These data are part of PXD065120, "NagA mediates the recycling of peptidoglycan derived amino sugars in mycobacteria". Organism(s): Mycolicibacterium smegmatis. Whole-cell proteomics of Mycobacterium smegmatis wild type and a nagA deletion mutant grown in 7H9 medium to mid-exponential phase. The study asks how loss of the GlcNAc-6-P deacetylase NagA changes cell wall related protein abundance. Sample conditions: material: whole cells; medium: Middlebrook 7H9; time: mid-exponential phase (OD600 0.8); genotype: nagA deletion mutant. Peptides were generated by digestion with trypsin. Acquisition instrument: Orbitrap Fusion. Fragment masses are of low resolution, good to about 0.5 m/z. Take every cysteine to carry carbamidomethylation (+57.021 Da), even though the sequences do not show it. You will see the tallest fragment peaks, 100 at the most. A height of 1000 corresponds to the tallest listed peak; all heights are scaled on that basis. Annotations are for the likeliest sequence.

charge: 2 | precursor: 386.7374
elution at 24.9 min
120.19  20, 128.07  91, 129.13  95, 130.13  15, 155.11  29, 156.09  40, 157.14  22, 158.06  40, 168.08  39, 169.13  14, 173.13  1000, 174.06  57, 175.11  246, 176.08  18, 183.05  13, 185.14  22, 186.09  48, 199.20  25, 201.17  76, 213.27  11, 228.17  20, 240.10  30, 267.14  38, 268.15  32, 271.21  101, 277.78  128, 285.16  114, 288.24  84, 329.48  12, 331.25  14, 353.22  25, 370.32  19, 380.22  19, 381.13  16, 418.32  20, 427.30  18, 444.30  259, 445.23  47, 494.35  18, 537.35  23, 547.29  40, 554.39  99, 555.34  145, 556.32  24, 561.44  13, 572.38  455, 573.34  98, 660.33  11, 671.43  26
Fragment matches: 175.11 y1 +R | 288.24 y2 +I | 444.30 y4 +GV | 572.38 y5 +Q | 671.43 y6 +V | 201.17 b2 +TV | 158.06 y1-17 | 271.21 y2-17 | 554.39 y5-18 | 555.34 y5-17 | 173.13 a2 | 445.23 y4 iso1 | 556.32 y5-17 iso1 | 573.34 y5 iso1
Putative IDs:
- TVQGVIR	0.99
Calculated monoisotopic mass: 771.4603 Da | Mass error: -0.1 ppm | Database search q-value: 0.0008 | Species: Mycolicibacterium smegmatis | Measured neutral mass: 771.460 Da | Stretches of unproven order: G4-V5